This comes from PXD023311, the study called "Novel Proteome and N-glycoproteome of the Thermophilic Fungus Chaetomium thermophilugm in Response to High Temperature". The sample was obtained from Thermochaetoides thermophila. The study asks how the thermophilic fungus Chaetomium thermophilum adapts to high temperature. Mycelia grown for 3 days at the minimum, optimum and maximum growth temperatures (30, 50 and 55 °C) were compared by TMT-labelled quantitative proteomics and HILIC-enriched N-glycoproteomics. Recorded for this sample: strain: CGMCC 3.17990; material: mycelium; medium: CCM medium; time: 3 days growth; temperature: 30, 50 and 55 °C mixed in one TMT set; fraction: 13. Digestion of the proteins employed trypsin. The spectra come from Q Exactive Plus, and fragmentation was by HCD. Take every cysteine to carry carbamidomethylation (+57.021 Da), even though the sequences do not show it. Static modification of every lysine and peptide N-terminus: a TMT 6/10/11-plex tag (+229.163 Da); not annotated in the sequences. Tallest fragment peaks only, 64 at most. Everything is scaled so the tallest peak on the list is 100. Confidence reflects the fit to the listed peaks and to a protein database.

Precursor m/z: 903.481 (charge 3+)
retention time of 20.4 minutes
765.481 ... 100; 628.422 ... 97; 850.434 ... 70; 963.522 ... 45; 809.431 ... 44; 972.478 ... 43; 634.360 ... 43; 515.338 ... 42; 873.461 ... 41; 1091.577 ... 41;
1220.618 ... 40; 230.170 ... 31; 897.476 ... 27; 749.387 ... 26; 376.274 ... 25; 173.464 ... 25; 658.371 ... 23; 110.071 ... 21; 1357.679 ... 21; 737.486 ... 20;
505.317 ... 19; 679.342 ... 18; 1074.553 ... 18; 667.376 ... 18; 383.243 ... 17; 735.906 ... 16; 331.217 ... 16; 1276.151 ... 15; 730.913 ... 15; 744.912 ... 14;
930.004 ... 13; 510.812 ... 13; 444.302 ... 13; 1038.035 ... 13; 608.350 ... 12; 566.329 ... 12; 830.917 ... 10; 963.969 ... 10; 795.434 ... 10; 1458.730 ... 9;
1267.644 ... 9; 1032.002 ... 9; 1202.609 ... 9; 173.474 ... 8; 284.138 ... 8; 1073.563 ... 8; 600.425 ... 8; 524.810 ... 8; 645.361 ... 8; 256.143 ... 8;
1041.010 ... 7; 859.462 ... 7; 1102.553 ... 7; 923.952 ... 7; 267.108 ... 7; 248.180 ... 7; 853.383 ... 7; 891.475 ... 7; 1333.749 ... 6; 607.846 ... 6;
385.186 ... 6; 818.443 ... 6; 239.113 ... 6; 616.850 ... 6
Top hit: TLAIHPWTTTHEQLTDEEK [very high]
PTMs: only the fixed ones | Theoretical neutral mass: 2707.4223 Da | Intensity explained: 86% | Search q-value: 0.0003 | Measured neutral mass: 2707.421 Da | Residues the ladder does not order: none
Peak labels: 765.481 is b5; 628.422 is b4; 850.434 is y5; 963.522 is y6; 809.431 is b12++; 972.478 is y14++; 634.360 is y3; 515.338 is b3; 873.461 is b13++; 1091.577 is y7; 1220.618 is y8; 230.170 is tag ion; 897.476 is prec-H2O+++; 749.387 is y4; 376.274 is y1; 110.071 is H immonium; 1357.679 is y9; 737.486 is a5; 505.317 is y2; 679.342 is y9++; 1074.553 is y7-NH3; 667.376 is b10-H2O++; 383.243 is b5++; 735.906 is b11-H2O++; 331.217 is b1; 744.912 is b11++; 930.004 is b14++; 444.302 is b2; 1038.035 is b16++; 566.329 is b8-H2O++; 830.917 is y12++; 963.969 is y14-NH3++; 1458.730 is y10; 1032.002 is y15-H2O++; 1202.609 is y8-H2O; 284.138 is internal PW; 1073.563 is y7-H2O; 600.425 is a4; 524.810 is b7++; 256.143 is internal PW-CO; 1041.010 is y15++; 1102.553 is b17++; 923.952 is y13++; 267.108 is internal HE; 1333.749 is b10-H2O; 385.186 is internal PWT; 239.113 is internal TH; 616.850 is b9-H2O++